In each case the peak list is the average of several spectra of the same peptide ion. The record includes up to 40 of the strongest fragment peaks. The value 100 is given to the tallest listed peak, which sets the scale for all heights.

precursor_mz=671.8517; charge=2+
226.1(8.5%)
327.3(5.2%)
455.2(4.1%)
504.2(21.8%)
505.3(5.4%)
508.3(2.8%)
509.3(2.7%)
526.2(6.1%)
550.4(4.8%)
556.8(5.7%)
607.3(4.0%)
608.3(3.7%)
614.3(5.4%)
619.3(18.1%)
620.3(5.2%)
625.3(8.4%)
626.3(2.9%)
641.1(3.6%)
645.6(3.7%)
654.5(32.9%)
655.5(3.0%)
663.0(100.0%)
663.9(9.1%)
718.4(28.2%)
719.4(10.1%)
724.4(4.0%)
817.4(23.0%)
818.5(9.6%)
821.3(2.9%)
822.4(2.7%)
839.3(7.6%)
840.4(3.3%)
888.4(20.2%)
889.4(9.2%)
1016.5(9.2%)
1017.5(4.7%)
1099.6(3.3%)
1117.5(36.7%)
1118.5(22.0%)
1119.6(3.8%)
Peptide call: PQTQAVVDTVER, 99%
Mods: none | Formula: C56H95N17O21 | Calculated mass: 1341.6888 Da | Matched intensity: 84% | Bonds covered: 7 of 11 | Protein match: Riboflavin synthase (ribC, P0AFU8) | Order not shown by the fragments: P1-Q2, T9-R12
Peak assignments:
226.1(8.5%) = b2+
327.3(5.2%) = ?
455.2(4.1%) = b4+
504.2(21.8%) = y4+
505.3(5.4%) = y4+ M+1
508.3(2.8%) = b5-H2O+
509.3(2.7%) = ?
526.2(6.1%) = b5+
550.4(4.8%) = y10-H2O++
556.8(5.7%) = ?
607.3(4.0%) = b6-H2O+
608.3(3.7%) = ?
614.3(5.4%) = y11-H2O++
619.3(18.1%) = y5+
620.3(5.2%) = y5+ M+1
625.3(8.4%) = b6+
626.3(2.9%) = b6+ M+1
641.1(3.6%) = ?
645.6(3.7%) = ?
654.5(32.9%) = ?
655.5(3.0%) = ?
663.0(100.0%) = precursor-H2O++
663.9(9.1%) = ?
718.4(28.2%) = y6+
719.4(10.1%) = y6+ M+1
724.4(4.0%) = b7+
817.4(23.0%) = y7+
818.5(9.6%) = y7+ M+1
821.3(2.9%) = b8-H2O+
822.4(2.7%) = ?
839.3(7.6%) = b8+
840.4(3.3%) = b8+ M+1
888.4(20.2%) = y8+
889.4(9.2%) = y8+ M+1
1016.5(9.2%) = y9+
1017.5(4.7%) = y9+ M+1
1099.6(3.3%) = y10-H2O+
1117.5(36.7%) = y10+
1118.5(22.0%) = y10+ M+1
1119.6(3.8%) = ?

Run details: The sample is from Escherichia coli. Fragmentation mode: CID. Expect fragment mass errors of up to 0.5 m/z.